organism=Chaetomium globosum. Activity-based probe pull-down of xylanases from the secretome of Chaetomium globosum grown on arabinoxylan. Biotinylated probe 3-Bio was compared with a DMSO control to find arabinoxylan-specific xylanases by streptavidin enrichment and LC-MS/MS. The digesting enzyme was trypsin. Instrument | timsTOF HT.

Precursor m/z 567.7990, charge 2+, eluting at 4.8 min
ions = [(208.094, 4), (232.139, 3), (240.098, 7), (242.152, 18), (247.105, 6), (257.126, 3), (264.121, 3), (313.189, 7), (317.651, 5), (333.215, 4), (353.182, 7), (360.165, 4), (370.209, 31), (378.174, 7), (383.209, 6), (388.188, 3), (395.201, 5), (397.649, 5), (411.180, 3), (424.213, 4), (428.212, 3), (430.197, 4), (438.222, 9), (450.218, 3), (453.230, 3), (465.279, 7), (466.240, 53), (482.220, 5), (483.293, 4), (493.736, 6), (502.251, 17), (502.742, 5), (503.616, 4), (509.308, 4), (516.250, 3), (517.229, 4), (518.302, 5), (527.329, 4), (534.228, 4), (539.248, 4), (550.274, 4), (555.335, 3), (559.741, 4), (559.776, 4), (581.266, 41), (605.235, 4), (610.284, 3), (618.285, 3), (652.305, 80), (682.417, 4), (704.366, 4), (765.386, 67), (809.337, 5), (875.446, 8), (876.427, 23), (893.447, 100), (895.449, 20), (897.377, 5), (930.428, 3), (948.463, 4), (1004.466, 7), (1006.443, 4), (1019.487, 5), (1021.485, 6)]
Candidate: LQQLADAYGR (99%)
Modifications: none; Formula: C49H79N15O16; Calculated monoisotopic mass: 1133.5829 Da; Precursor error: +0.5 ppm; Share of listed intensity explained: 73%; Source protein: Beta-xylanase (CHGG_10969, Q2GM35); Location: 271-280; Protein's organism: Chaetomium globosum; Measured neutral mass: 1133.583 Da
Peak annotations: 893.447 y8; 652.305 y6; 765.386 y7; 466.240 y4; 581.266 y5; 370.209 b3; 876.427 y8-NH3; 242.152 b2; 502.251 y9-H2O++; 438.222 y8-H2O++; 875.446 y8-H2O; 353.182 b3-NH3; 465.279 b4-H2O; 313.189 internal QLA; 378.174 y3-NH3; 1004.466 y9-NH3; 395.201 y3; 502.742 y9-NH3++; 317.651 y6-H2O++; 483.293 b4; 257.126 internal QQ; 428.212 internal QLAD; 232.139 y2